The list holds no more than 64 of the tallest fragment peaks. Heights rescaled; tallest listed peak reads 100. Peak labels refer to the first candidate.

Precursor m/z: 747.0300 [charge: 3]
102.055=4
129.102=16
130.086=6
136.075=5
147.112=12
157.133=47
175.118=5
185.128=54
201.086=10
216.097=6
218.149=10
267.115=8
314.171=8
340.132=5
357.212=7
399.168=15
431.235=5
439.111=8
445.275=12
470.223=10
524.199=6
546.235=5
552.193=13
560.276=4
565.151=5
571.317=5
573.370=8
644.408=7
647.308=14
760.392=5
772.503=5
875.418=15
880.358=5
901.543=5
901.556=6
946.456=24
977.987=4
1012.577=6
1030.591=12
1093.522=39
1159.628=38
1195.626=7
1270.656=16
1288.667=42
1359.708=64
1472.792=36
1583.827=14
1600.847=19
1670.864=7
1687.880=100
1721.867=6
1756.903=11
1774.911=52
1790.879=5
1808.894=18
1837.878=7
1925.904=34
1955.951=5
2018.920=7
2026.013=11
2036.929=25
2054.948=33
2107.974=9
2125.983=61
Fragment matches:
102.055  imm. E
129.102  y1-H2O
130.086  y1-NH3
147.112  y1
157.133  a2
185.128  b2
201.086  internal AE
216.097  internal SQ
218.149  y2
314.171  b3
439.111  internal AEC[+47.9847]S
445.275  y4
524.199  a5
552.193  b5
571.317  y10-H2O^2
573.370  y5
644.408  y6
772.503  y7
901.543  y8
1012.577  y9-H2O
1030.591  y9
1159.628  y10
1270.656  y11-H2O
1288.667  y11
1359.708  y12
1472.792  y13
1583.827  y14-NH3
1600.847  y14
1670.864  y15-NH3
1687.880  y15
1756.903  y16-H2O
1774.911  y16
1925.904  y17
2036.929  y18-H2O
2054.948  y18
2107.974  y19-H2O
2125.983  y19
Proposed peptide: IAEC[+47.9847]SSQLAEEEEKAKNLAK [strong, 85%]; or something else [very weak, 15%]
Calculated mass: 2238.0686 Da
Error: -0.2 ppm
Backbone bonds with an ion: 18 of 19
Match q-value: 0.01
Protein match: Myosin-10 (MYH10, P35580)
Protein positions: 1008-1027
Precursor neutral mass: 2238.068 Da

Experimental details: The sample is from Homo sapiens. Proteins were subjected to digestion with trypsin. Data were collected on Q Exactive. Multiply charged fragments may be listed at their singly charged m/z, since the data were charge-deconvoluted.